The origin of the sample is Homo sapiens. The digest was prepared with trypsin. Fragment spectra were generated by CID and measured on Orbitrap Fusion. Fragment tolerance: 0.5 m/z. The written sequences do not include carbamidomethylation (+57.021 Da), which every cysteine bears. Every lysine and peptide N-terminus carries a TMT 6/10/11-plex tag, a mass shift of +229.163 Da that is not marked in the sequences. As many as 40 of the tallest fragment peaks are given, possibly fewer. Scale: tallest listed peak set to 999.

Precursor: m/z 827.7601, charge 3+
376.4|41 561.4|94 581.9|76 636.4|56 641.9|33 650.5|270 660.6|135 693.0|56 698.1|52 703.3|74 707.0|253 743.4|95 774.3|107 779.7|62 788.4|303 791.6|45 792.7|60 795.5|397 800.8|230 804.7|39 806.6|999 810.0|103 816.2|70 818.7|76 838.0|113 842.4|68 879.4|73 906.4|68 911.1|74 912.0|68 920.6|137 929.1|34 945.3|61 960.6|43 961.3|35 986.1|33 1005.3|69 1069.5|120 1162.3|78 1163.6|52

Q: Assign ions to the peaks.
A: 376.4 y1 | 561.4 y3 | 581.9 b8++ | 650.5 b9++ | 660.6 y9++ or y4 | 703.3 b4 | 707.0 b10++ | 788.4 b11++ | 800.8 y12-H2O++ | 810.0 y12++ | 838.0 b12++ | 906.4 y6 | 961.3 b14++ | 1069.5 y7

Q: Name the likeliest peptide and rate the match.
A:
#1 DRSDCLGEHLYVM(+15.99)VNAK | 99%